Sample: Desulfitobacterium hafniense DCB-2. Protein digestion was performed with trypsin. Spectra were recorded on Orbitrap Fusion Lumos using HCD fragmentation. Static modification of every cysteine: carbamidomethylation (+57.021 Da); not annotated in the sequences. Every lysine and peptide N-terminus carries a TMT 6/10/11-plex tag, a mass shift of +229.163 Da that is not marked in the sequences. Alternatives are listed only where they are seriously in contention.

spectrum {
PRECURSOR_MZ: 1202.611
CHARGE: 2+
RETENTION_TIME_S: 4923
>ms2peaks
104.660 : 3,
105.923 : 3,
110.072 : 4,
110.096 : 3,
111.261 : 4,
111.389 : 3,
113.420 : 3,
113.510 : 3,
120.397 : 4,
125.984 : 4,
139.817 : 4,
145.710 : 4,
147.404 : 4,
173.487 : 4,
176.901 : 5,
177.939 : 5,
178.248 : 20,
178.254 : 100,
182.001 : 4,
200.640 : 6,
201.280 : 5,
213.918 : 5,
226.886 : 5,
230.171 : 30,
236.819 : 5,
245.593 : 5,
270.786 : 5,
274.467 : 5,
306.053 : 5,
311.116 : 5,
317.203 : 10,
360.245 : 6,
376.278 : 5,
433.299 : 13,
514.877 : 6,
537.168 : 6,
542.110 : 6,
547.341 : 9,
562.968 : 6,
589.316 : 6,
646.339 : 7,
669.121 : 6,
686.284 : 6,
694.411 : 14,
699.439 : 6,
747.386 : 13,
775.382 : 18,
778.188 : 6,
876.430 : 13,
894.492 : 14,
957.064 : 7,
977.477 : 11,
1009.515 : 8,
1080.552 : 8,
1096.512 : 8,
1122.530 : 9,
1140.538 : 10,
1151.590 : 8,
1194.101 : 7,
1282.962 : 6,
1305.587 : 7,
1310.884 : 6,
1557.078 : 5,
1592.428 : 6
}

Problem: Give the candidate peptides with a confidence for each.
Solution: {"SANSGETTYIAADAEFNGK": "very strong, 99%"}

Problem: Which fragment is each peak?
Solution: cleaved tag (230.171), b6 (775.382), y4 (694.411), y6 (894.492), b7 (876.430), y2 (433.299), a6 (747.386), b8 (977.477), b1 (317.203), b9 (1140.538), y3 (547.341), b9-H2O (1122.530), y9 (1151.590), y7 (1009.515), y8 (1080.552), b5 (646.339), precursor-NH3++ (1194.101), a2 (360.245), b4 (589.316), y1 (376.278)